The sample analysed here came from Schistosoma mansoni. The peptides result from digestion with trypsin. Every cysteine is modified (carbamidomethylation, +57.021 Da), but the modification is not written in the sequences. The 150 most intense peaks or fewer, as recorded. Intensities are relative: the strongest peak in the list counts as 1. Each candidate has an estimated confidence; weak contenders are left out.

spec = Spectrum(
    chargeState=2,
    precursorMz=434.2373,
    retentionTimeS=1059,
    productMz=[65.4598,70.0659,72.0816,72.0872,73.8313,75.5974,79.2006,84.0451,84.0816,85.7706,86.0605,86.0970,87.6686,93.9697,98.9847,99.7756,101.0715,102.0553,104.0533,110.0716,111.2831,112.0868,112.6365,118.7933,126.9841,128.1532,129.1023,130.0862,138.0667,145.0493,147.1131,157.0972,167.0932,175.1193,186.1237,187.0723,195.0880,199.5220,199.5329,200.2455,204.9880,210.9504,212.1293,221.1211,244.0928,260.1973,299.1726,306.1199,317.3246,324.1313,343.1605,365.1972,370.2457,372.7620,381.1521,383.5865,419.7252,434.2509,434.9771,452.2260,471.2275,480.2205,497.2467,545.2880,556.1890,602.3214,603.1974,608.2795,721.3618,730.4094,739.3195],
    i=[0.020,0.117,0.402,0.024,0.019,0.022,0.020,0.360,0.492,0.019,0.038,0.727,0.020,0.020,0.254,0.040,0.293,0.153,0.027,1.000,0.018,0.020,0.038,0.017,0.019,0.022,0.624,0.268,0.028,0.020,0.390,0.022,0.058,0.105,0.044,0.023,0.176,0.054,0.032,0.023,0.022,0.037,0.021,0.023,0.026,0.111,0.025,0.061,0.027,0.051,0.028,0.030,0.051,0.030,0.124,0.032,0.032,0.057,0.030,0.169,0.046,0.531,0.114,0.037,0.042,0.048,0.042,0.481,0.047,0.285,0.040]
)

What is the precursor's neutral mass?
Computed: 866.460 Da. Method: (m/z − 1.00728) × 2.

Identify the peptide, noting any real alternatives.
HGEGVQIK [almost certain, 99%]

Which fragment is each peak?
147.1131: y1, 260.1973: y2, 730.4094: y7, 195.0880: b2, 324.1313: b3, 381.1521: b4, 480.2205: b5, 608.2795: b6, 721.3618: b7, 129.1023: y1-H2O, 130.0862: y1-NH3, 370.2457: y3-H2O, 306.1199: b3-H2O, 167.0932: a2, 452.2260: a5, 157.0972: int GV, 187.0723: int GE, 244.0928: int GEG, 343.1605: int GEGV, 72.0816: immonium V, 84.0451: immonium E-H2O, 84.0816: immonium K-NH3, 86.0970: immonium L/I, 101.0715: immonium Q, 102.0553: immonium E, 110.0716: immonium H

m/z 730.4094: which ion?
That's y7 at m/z 730.4094, in other words the last 7 residues (GEGVQIK), charge 1+.

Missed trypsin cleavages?
The peptide contains none.

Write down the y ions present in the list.
y1, y2 and y7.

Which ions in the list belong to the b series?
b2, b3, b4, b5, b6 and b7.